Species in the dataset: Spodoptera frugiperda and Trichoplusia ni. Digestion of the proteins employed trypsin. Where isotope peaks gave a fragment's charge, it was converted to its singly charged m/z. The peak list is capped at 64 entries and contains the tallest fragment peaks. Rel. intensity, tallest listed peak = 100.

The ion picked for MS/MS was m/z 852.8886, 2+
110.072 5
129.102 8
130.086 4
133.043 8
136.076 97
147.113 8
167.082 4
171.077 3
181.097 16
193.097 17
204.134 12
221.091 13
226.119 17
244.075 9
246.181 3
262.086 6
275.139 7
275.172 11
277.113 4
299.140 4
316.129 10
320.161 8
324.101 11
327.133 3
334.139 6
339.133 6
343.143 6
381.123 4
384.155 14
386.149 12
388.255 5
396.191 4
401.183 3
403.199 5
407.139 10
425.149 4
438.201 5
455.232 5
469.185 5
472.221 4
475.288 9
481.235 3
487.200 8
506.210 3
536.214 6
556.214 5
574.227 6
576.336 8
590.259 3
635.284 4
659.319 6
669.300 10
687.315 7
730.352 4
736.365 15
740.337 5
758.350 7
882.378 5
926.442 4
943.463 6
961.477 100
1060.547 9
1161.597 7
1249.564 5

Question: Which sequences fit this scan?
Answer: GYYC(cam)TVPQC(cam)TSLAGK
ID confidence: 0.99
Could also be: none found

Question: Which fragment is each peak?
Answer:
y1-H2O	129.102
y1-NH3	130.086
imm. C(cam)	133.043
imm. Y	136.076
y1	147.113
a2	193.097
y2	204.134
b2	221.091
internal PQ	226.119
internal C(cam)T-H2O	244.075
internal C(cam)T	262.086
y3	275.172
internal YY-CO	299.140
internal YC(cam)	324.101
internal YY	327.133
b3	384.155
internal PQC(cam)	386.149
y4	388.255
internal YC(cam)T-H2O	407.139
internal YC(cam)T	425.149
y5	475.288
internal PQC(cam)T	487.200
internal PQC(cam)TS	574.227
y6	576.336
internal PQC(cam)TSL	687.315
y7	736.365
y9-H2O	943.463
y9	961.477
y10	1060.547
y11	1161.597

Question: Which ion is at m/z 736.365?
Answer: The peak at m/z 736.365 is y7: the last 7 residues (CTSLAGK), charge 1+.

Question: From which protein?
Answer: Uncharacterized protein LOC118280449 isoform X1 (LOC118280449, A0A9R0F3W4, Spodoptera frugiperda), residues 2 to 16.

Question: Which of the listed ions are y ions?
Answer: y1, y2, y3, y4, y5, y6, y7, y9, y10 and y11.

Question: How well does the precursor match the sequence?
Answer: That is an error of -1.2 ppm, since the calculated m/z is 852.8896.